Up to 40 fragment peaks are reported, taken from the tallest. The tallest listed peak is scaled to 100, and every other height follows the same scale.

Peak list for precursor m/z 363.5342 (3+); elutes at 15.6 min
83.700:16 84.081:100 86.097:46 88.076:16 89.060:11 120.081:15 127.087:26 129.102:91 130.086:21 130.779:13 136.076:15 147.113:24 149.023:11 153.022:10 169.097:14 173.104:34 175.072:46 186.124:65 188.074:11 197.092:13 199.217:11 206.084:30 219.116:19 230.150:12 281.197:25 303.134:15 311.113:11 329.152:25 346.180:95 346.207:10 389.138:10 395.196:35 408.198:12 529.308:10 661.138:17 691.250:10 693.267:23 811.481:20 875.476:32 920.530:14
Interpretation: NVNRPLTM[Oxidation]K (confidence 90%)
Modifications: oxidation on M8
Elemental formula: C45H81N15O14S
Theoretical neutral mass: 1087.5808 Da
Precursor error: -0.0 ppm
Matched intensity: 44%
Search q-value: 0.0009
Species: Homo sapiens
Observed mass: 1087.581 Da
Stretches of unproven order: N1-V2, N3-L6, T7-M8
Annotated peaks:
83.700 16 ?
84.081 100 imm K-NH3
86.097 46 imm L/I
88.076 16 ?
89.060 11 ?
120.081 15 ?
127.087 26 ?
129.102 91 y1-H2O
130.086 21 y1-NH3
130.779 13 ?
136.076 15 ?
147.113 24 y1
149.023 11 ?
153.022 10 ?
169.097 14 ?
173.104 34 ?
175.072 46 ?
186.124 65 a2
188.074 11 ?
197.092 13 b2-NH3
199.217 11 ?
206.084 30 ?
219.116 19 ?
230.150 12 y2-CH4SO
281.197 25 ?
303.134 15 ?
311.113 11 ?
329.152 25 ?
346.180 95 ?
346.207 10 ?
389.138 10 ?
395.196 35 y3
408.198 12 ?
529.308 10 ?
661.138 17 ?
691.250 10 ?
693.267 23 ?
811.481 20 y7-CH4SO
875.476 32 y7
920.530 14 ?

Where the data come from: The sample under study is from Homo sapiens. The study sought tumor-specific antigens for an anti-leukemia vaccine by deep profiling of MHC class I-presented peptides from primary acute myeloid leukemia samples of 19 patients. Immunopeptidomes were searched against personalized canonical proteomes derived from each patient's RNA sequencing. One patient sample was expanded as a xenograft tumor in immunodeficient mice. Conditions of this sample: material: leukemic blasts; clinical group: acute myeloid leukemia; extract: MHC class I peptides. No digest: the peptides were measured without adding a protease. Spectra from Q Exactive HF.